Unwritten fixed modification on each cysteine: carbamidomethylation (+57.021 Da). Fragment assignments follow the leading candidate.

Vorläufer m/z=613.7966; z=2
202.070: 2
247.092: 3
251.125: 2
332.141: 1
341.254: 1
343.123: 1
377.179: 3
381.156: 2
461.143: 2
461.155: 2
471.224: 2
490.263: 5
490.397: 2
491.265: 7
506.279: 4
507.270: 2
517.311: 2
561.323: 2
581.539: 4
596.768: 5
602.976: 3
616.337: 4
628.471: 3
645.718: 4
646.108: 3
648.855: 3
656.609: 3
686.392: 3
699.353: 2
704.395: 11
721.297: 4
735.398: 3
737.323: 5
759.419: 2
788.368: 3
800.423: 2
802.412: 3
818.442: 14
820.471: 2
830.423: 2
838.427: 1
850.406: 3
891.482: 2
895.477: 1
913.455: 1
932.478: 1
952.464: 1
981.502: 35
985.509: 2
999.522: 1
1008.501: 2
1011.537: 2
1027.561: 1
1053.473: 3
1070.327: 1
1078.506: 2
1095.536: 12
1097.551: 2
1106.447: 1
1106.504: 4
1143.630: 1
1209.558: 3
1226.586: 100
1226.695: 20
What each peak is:
377.179: y3
490.263: y4
704.395: y5
818.442: y6
981.502: y7
1095.536: y8
737.323: b5
850.406: b6
686.392: y5-H2O
800.423: y6-H2O
1078.506: y8-NH3
381.156: a3
1226.586: prec
Likeliest peptide: MNYNK[hydroxyisobutyryl]LSDR
ID confidence: 0.90
Not ruled out: nothing close
Chemical formula: C51H83N15O18S | Monoisotopic mass: 1225.5761 Da | Precursor error: +2.1 ppm | Share of listed intensity explained: 59% | Backbone bonds with an ion: 6 of 8 | Taxon: Mus musculus | Precursor neutral mass: 1225.579 Da | Order taken from the database: S7-R9

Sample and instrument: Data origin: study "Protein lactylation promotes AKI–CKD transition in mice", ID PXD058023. The sample was prepared from Mus musculus. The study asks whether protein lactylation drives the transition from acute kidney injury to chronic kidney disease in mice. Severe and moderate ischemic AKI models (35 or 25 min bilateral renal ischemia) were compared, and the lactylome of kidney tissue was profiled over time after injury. Conditions of this sample: material: kidney. Peptides were generated by digestion with trypsin. The instrument used was timsTOF Pro. The software merged each recognised isotope cluster into one peak at charge 1.